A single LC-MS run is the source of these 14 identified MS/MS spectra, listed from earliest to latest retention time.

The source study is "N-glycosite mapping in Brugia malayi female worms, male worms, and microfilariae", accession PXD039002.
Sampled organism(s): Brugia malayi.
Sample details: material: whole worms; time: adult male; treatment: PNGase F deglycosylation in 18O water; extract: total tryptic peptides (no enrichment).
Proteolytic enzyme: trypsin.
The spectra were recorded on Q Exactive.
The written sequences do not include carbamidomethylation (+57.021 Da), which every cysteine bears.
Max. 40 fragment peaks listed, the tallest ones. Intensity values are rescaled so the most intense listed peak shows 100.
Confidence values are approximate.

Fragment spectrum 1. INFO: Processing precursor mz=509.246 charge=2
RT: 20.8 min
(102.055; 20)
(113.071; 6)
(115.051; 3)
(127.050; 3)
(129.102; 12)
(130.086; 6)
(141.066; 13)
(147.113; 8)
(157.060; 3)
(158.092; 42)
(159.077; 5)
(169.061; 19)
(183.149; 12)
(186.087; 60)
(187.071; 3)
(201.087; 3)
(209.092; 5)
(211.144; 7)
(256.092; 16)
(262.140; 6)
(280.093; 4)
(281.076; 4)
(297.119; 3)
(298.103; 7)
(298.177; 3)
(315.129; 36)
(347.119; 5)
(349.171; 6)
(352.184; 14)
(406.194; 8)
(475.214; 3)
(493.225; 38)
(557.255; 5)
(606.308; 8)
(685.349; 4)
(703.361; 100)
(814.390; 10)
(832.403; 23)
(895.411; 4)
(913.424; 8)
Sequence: NAEPISGSDK
Match confidence: very high, 99%
Alternatives: none
Modifications: none | Molecular formula: C41H68N12O18 | Monoisotopic mass: 1016.4775 Da | Bond coverage: 8 of 9 | Protein match: non-specific serine/threonine protein kinase (bma-unc-22, A0A0K0JSP5) | Species: Brugia malayi
Fragment matches: 102.055: Imm-E | 129.102: y1-H2O | 130.086: y1-NH3 | 147.113: y1 | 158.092: a2 | 169.061: b2-NH3 | 183.149: PI-CO internal | 186.087: b2 | 201.087: AE internal | 211.144: PI internal | 262.140: y2 | 297.119: b3-H2O | 298.103: b3-NH3 | 298.177: PIS internal | 315.129: b3 | 347.119: SGSD internal | 349.171: y3 | 352.184: y7 2+ | 406.194: y4 | 475.214: y5-H2O | 493.225: y5 | 557.255: PISGSD internal | 606.308: y6 | 685.349: y7-H2O | 703.361: y7 | 814.390: y8-H2O | 832.403: y8

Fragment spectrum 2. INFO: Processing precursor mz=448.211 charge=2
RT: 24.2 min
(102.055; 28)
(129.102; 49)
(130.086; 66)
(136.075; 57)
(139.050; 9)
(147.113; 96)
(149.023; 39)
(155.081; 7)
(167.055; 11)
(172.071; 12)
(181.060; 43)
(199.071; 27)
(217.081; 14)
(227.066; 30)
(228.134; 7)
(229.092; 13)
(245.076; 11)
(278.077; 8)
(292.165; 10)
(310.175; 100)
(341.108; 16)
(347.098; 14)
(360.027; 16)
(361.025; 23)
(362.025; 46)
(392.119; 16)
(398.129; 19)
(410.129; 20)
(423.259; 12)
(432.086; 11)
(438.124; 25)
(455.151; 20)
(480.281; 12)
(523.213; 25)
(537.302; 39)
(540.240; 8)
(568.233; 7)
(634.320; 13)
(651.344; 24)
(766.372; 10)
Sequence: EDNGGIYK
Match confidence: very high, 99%
Alternatives: none
Modifications: none | Molecular formula: C38H58N10O15 | Monoisotopic mass: 894.4083 Da | Bond coverage: 7 of 7
Fragment matches: 102.055: a1 | 129.102: y1-H2O | 130.086: y1-NH3 | 136.075: Imm-Y | 147.113: y1 | 172.071: NG internal | 217.081: a2 | 227.066: b2-H2O | 228.134: GGI internal | 229.092: NGG internal | 245.076: b2 | 292.165: y2-H2O | 310.175: y2 | 341.108: b3-H2O | 398.129: b4-H2O | 423.259: y3 | 455.151: b5-H2O | 480.281: y4 | 537.302: y5 | 568.233: b6-H2O | 634.320: y6-NH3 | 651.344: y6 | 766.372: y7

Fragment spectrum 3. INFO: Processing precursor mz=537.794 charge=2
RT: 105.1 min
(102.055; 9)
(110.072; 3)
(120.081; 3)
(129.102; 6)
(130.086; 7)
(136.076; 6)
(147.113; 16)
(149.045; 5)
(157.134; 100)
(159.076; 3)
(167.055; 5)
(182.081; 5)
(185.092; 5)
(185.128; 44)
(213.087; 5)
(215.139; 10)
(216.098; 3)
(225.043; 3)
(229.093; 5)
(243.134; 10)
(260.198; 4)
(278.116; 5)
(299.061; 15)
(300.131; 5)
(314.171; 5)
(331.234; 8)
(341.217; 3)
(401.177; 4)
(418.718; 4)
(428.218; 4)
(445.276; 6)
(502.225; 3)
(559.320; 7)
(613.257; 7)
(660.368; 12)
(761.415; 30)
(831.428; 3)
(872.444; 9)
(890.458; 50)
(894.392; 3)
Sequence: ALETTNNALK
Match confidence: very high, 99%
Alternatives: none
Modifications: none | Molecular formula: C45H79N13O17 | Monoisotopic mass: 1073.5717 Da | Bond coverage: 8 of 9 | Protein match: Major antigen (Bma-lfi-1.2, A0A4E9EQ38) | Species: Brugia malayi
Fragment matches: 102.055: Imm-E | 129.102: y1-H2O | 130.086: y1-NH3 | 147.113: y1 | 157.134: a2 | 185.128: b2 | 215.139: LE-CO internal | 216.098: TN internal | 229.093: NN internal | 243.134: LE internal | 260.198: y2 | 300.131: NNA internal | 314.171: b3 | 331.234: y3 | 401.177: TNNA internal | 445.276: y4 | 559.320: y5 | 660.368: y6 | 761.415: y7 | 872.444: y8-H2O | 890.458: y8

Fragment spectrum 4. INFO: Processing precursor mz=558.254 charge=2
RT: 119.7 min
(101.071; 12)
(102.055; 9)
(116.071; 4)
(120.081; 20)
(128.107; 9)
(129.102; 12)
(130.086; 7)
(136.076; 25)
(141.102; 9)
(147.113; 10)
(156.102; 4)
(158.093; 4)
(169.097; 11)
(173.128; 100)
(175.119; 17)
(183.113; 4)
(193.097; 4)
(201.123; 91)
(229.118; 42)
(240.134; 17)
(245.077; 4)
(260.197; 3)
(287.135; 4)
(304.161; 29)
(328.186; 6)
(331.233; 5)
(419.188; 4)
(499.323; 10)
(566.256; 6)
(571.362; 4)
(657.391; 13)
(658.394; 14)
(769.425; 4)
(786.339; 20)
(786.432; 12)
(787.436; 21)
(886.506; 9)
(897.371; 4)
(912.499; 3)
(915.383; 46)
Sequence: TVEGYFDER
Match confidence: very high, 99%
Alternatives: none
Modifications: none | Molecular formula: C49H70N12O18 | Monoisotopic mass: 1114.4931 Da | Bond coverage: 6 of 8
Fragment matches: 102.055: Imm-E | 120.081: Imm-F | 136.076: Imm-Y | 158.093: y1-NH3 | 173.128: a2 | 175.119: y1 | 183.113: b2-H2O | 201.123: b2 | 229.118: VE internal | 245.077: DE internal | 287.135: y2-NH3 | 304.161: y2 | 419.188: y3 | 566.256: y4 | 786.339: y6 | 897.371: y7-H2O | 915.383: y7

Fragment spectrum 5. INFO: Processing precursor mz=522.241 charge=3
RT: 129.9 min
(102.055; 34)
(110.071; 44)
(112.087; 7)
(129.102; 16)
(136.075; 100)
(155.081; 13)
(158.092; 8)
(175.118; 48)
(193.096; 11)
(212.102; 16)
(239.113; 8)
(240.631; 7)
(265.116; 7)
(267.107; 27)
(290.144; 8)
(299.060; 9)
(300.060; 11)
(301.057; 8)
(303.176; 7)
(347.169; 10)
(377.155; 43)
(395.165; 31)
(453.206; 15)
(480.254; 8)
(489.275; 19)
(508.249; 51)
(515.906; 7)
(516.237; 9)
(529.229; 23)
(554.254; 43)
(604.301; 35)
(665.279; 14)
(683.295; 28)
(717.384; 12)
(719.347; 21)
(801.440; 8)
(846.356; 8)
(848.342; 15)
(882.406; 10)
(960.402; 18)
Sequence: HEQIPGGYETYDR
Match confidence: very high, 99%
Alternatives: none
Modifications: none | Molecular formula: C68H97N19O24 | Monoisotopic mass: 1563.6954 Da | Bond coverage: 10 of 12
Fragment matches: 102.055: Imm-E | 110.071: Imm-H | 112.087: Imm-R-NH3 | 136.075: Imm-Y | 155.081: PG internal | 158.092: y1-NH3 | 175.118: y1 | 212.102: PGG internal | 239.113: a2 | 265.116: TY internal | 267.107: b2 | 290.144: y2 | 377.155: b3-H2O | 395.165: b3 | 453.206: y3 | 480.254: a4 | 508.249: b4 | 516.237: p-H2O 3+ | 529.229: y9 2+ | 554.254: y4 | 665.279: y5-H2O | 683.295: y5 | 719.347: b7 | 846.356: y6 | 882.406: b8 | 960.402: y8
Probable co-eluting peptide: KADDMSAELDSVQR (3+, m/z 522.25): 303.176: y2 | 489.275: y4 | 604.301: y5 | 717.384: y6 | 848.342: b8

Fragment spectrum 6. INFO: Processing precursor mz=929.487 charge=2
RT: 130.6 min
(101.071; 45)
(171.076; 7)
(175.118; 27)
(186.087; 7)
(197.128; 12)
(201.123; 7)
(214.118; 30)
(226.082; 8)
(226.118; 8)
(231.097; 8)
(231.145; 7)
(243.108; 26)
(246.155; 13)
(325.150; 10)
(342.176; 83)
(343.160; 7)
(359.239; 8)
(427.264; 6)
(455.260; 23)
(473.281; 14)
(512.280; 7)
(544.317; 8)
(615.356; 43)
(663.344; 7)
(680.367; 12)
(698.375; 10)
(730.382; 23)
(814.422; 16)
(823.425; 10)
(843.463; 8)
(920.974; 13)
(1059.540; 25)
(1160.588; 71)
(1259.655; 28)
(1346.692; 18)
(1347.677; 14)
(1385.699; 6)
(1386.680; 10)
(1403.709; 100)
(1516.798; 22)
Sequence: VNQIGSVTESIDAANLAR
Match confidence: very high, 99%
Alternatives: none
Modifications: none | Molecular formula: C77H132N24O29 | Monoisotopic mass: 1856.9592 Da | Bond coverage: 15 of 17
Fragment matches: 101.071: Imm-Q | 175.118: y1 | 186.087: AN internal | 201.123: VT internal | 214.118: b2 | 231.097: TE internal | 243.108: NQ internal | 246.155: y2 | 325.150: b3-NH3 | 342.176: b3 | 359.239: y3 | 427.264: a4 | 455.260: b4 | 473.281: y4 | 512.280: b5 | 544.317: y5 | 615.356: y6 | 680.367: b7-H2O | 698.375: b7 | 730.382: y7 | 814.422: y16-NH3 2+ | 843.463: y8 | 920.974: p-NH3 2+ | 1059.540: y10 | 1160.588: y11 | 1259.655: y12 | 1346.692: y13 | 1385.699: b14 | 1386.680: y14-NH3 | 1403.709: y14 | 1516.798: y15

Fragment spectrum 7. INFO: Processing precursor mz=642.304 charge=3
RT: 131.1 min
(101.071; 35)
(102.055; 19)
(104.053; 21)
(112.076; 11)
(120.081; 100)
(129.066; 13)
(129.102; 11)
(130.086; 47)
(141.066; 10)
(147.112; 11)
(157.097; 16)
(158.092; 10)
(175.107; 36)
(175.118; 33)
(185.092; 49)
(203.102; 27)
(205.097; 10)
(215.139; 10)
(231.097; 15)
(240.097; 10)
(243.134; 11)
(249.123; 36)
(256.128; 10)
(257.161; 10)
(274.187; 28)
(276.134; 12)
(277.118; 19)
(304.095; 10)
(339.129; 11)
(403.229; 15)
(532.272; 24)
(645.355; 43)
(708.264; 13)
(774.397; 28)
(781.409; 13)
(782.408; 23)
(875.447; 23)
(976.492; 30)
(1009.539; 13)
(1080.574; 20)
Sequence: FEQDGMLQTTELEEVR
Match confidence: very high, 99%
Alternatives: none
Modifications: none | Molecular formula: C81H129N21O31S | Monoisotopic mass: 1923.8884 Da | Bond coverage: 10 of 15
Fragment matches: 101.071: Imm-Q | 102.055: Imm-E | 104.053: Imm-M | 120.081: Imm-F | 158.092: y1-NH3 | 175.107: TT-CO internal | 175.118: y1 | 185.092: TT-H2O internal | 203.102: TT internal | 215.139: EL-CO internal | 231.097: TE internal | 243.134: EL internal | 249.123: a2 | 257.161: y2-NH3 | 274.187: y2 | 277.118: b2 | 304.095: DGM internal | 403.229: y3 | 532.272: y4 | 645.355: y5 | 708.264: b6 | 774.397: y6 | 875.447: y7 | 976.492: y8

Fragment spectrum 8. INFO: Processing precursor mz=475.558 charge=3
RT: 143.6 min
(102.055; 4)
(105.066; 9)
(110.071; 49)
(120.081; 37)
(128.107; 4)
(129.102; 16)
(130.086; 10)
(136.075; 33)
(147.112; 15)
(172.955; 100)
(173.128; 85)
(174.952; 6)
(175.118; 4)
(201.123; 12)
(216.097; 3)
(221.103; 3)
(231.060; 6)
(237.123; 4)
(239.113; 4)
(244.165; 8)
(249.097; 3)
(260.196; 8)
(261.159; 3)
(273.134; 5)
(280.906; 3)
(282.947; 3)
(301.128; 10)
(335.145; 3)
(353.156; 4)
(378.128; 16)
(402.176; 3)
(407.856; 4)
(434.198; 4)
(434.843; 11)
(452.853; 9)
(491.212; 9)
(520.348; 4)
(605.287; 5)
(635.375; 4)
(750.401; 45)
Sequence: SQHYTYYHTPK
Match confidence: high, 90%
Alternatives: none
Modifications: none | Molecular formula: C66H89N17O19 | Monoisotopic mass: 1423.6521 Da | Bond coverage: 4 of 10 | Protein match: Uncharacterized protein (Bma-pqn-52, A0A4E9FFL2) | Species: Brugia malayi
Fragment matches: 110.071: Imm-H | 129.102: y1-H2O | 130.086: y1-NH3 | 136.075: Imm-Y | 147.112: y1 | 216.097: b2 | 244.165: y2 | 335.145: b3-H2O | 353.156: b3 | 402.176: HYT internal | 605.287: y9 2+

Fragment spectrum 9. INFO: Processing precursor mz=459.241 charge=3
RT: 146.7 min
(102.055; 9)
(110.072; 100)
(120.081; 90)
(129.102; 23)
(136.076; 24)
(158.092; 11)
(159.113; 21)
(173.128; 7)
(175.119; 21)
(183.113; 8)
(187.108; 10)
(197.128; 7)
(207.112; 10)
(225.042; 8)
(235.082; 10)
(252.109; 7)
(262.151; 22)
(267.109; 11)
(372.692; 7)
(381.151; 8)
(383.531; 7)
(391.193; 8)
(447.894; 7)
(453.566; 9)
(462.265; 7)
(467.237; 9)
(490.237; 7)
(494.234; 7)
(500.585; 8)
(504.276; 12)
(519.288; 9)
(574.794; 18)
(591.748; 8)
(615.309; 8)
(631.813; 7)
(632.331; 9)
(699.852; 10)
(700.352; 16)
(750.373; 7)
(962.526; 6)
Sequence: LNHELHQLESR
Match confidence: very high, 99%
Alternatives: none
Modifications: none | Molecular formula: C58H94N20O19 | Monoisotopic mass: 1374.7004 Da | Bond coverage: 8 of 10
Fragment matches: 102.055: Imm-E | 110.072: Imm-H | 158.092: y1-NH3 | 175.119: y1 | 252.109: NH internal | 262.151: y2 | 267.109: HE internal | 372.692: b6 2+ | 381.151: NHE internal | 383.531: y9 3+ | 391.193: y3 | 453.566: p-NH3 3+ | 494.234: b4 | 504.276: y4 | 574.794: y9 2+ | 615.309: y5-NH3 | 631.813: y10 2+ | 632.331: y5

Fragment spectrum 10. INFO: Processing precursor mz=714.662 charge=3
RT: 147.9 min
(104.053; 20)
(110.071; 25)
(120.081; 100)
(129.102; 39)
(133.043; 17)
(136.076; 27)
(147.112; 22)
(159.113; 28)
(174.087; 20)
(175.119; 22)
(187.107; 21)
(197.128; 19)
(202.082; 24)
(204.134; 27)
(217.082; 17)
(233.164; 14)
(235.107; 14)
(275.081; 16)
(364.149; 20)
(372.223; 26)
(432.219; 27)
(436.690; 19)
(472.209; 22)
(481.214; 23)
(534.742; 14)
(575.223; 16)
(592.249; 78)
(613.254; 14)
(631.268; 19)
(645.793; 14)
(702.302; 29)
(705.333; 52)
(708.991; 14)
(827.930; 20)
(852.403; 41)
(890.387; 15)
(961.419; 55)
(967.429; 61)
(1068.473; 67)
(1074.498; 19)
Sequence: NSDDKAASTAITDFLCNNGK
Match confidence: very high, 99%
Alternatives: none
Modifications: only the fixed ones | Molecular formula: C87H140N26O35S | Monoisotopic mass: 2140.9695 Da | Bond coverage: 13 of 19 | Protein match: BMA-MYO-3 (Bma-myo-3, A0A1P6BIP7) | Species: Brugia malayi
Fragment matches: 120.081: Imm-F | 129.102: y1-H2O | 133.043: Imm-C(cam) | 147.112: y1 | 174.087: a2 | 187.107: y2-NH3 | 202.082: b2 | 204.134: y2 | 217.082: TD internal | 275.081: CN internal | 364.149: TDF internal | 432.219: y4 | 436.690: b9-H2O 2+ | 472.209: b10-H2O 2+ | 481.214: b10 2+ | 534.742: y9 2+ | 575.223: y5-NH3 | 592.249: y5 | 613.254: b6-H2O | 631.268: b6 | 645.793: b13 2+ | 702.302: b7 | 705.333: y6 | 708.991: p-NH3 3+ | 852.403: y7 | 890.387: b9 | 961.419: b10 | 967.429: y8 | 1068.473: y9 | 1074.498: b11

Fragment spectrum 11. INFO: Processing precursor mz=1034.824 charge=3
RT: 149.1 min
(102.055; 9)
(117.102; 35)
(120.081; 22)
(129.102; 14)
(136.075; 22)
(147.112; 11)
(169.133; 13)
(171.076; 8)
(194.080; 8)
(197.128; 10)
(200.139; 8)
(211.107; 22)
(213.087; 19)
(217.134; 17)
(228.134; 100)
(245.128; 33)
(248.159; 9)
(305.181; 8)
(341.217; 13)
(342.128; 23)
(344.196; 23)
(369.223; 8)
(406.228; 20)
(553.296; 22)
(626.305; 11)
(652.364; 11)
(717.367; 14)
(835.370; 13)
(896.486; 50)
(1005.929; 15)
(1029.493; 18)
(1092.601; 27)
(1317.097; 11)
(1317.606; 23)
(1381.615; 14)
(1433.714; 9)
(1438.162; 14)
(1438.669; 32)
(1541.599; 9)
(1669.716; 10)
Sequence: VQIEGGDDQNRVDENPDEPVPFVFTGTK
Match confidence: high, 90%
Alternatives: none
Modifications: none | Molecular formula: C134H204N36O49 | Monoisotopic mass: 3101.4578 Da | Bond coverage: 12 of 27
Fragment matches: 102.055: Imm-E | 120.081: Imm-F | 129.102: y1-H2O | 147.112: y1 | 169.133: PV-CO internal | 197.128: PV internal | 200.139: a2 | 211.107: b2-NH3 | 213.087: PD internal | 217.134: PF-CO internal | 228.134: b2 | 245.128: PF internal | 248.159: y2 | 305.181: y3 | 341.217: b3 | 342.128: PDE internal | 344.196: VPF internal | 406.228: y4 | 553.296: y5 | 652.364: y6 | 717.367: y13 2+ | 835.370: b15 2+ | 896.486: y8 | 1005.929: b18 2+ | 1092.601: y10 | 1317.097: y24 2+ | 1317.606: y24 2+ M+1 | 1381.615: y25 2+ | 1433.714: y13 | 1438.162: y26 2+ | 1438.669: y26 2+ M+1

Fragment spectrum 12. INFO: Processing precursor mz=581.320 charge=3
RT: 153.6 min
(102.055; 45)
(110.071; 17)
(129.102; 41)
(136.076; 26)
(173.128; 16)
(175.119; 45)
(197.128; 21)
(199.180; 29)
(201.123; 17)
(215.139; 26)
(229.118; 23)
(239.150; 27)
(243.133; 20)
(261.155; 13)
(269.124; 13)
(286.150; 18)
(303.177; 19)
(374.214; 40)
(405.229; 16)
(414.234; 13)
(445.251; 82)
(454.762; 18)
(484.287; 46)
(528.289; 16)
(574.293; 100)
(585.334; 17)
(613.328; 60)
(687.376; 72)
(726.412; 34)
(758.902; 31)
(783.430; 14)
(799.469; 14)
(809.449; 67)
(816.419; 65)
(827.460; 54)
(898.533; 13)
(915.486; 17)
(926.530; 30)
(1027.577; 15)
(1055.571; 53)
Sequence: VRIDELTVELEAAQR
Match confidence: very high, 99%
Alternatives: none
Modifications: none | Molecular formula: C74H128N22O26 | Monoisotopic mass: 1740.9370 Da | Bond coverage: 11 of 14
Fragment matches: 102.055: Imm-E | 173.128: TV-CO internal | 175.119: y1 | 197.128: LT-H2O internal | 201.123: TV internal | 215.139: LT internal | 229.118: ID internal | 239.150: b2-NH3 | 243.133: EL internal | 286.150: y2-NH3 | 303.177: y2 | 374.214: y3 | 405.229: b7-H2O 2+ | 414.234: b7 2+ | 445.251: y4 | 454.762: b8-H2O 2+ | 484.287: b4 | 528.289: b9 2+ | 574.293: y5 | 585.334: a5 | 613.328: b5 | 687.376: y6 | 726.412: b6 | 799.469: a7 | 809.449: b7-H2O | 816.419: y7 | 827.460: b7 | 898.533: a8 | 915.486: y8 | 926.530: b8 | 1027.577: a9 | 1055.571: b9

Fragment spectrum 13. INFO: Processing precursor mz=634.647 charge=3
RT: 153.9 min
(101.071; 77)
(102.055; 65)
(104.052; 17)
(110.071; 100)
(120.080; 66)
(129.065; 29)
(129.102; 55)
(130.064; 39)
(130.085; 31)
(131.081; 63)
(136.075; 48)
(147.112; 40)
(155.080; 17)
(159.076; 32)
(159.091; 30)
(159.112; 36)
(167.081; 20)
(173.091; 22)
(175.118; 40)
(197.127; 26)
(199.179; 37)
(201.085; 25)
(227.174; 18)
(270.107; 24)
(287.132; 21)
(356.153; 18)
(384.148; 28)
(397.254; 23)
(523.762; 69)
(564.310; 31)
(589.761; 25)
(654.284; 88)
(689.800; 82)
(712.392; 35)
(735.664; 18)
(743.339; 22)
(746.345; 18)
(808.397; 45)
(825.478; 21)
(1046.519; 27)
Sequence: SAQLEAM[Oxidation]SNELSDLHIK
Match confidence: high, 90%
Alternatives: none
Modifications: oxidation on M7 | Molecular formula: C79H132N22O30S | Monoisotopic mass: 1900.9200 Da | Bond coverage: 6 of 16
Fragment matches: 101.071: Imm-Q | 102.055: Imm-E | 104.052: Imm-M | 110.071: Imm-H | 129.102: y1-H2O | 130.085: y1-NH3 | 131.081: a2 | 147.112: y1 | 159.076: b2 | 270.107: b3-NH3 | 287.132: b3 | 397.254: y3 | 712.392: y6 | 743.339: y13-NH3 2+ | 808.397: y14 2+ | 825.478: y7

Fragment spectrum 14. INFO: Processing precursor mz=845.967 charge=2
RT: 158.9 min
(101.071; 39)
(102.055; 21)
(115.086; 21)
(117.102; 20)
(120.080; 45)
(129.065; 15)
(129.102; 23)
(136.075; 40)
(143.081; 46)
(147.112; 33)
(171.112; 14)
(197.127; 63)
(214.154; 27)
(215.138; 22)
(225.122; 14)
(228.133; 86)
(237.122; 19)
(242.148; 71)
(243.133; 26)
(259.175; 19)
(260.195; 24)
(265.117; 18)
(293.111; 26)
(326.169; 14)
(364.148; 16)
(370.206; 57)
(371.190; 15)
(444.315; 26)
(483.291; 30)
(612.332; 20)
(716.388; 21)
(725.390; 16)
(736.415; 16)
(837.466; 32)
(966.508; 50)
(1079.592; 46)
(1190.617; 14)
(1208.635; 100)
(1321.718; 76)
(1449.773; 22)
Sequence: AAVQIEIETYEALIK
Match confidence: very high, 99%
Alternatives: none
Modifications: none | Molecular formula: C77H127N17O25 | Monoisotopic mass: 1689.9189 Da | Bond coverage: 11 of 14 | Protein match: Bm13903 (Bm13903, A0A0H5SA45) | Species: Brugia malayi
Fragment matches: 101.071: Imm-Q | 102.055: Imm-E | 115.086: a2 | 129.102: y1-H2O | 136.075: Imm-Y | 143.081: b2 | 147.112: y1 | 171.112: AV internal | 214.154: a3 | 215.138: IE-CO internal | 225.122: IE-H2O internal | 228.133: VQ internal | 237.122: TY-CO internal | 242.148: b3 | 243.133: IE internal | 260.195: y2 | 265.117: TY internal | 293.111: YE internal | 364.148: YEA internal | 370.206: b4 | 371.190: QIE internal | 444.315: y4 | 483.291: b5 | 612.332: b6 | 716.388: y12-H2O 2+ | 725.390: y12 2+ | 736.415: y6 | 837.466: y7 | 966.508: y8 | 1079.592: y9 | 1190.617: y10-H2O | 1208.635: y10 | 1321.718: y11 | 1449.773: y12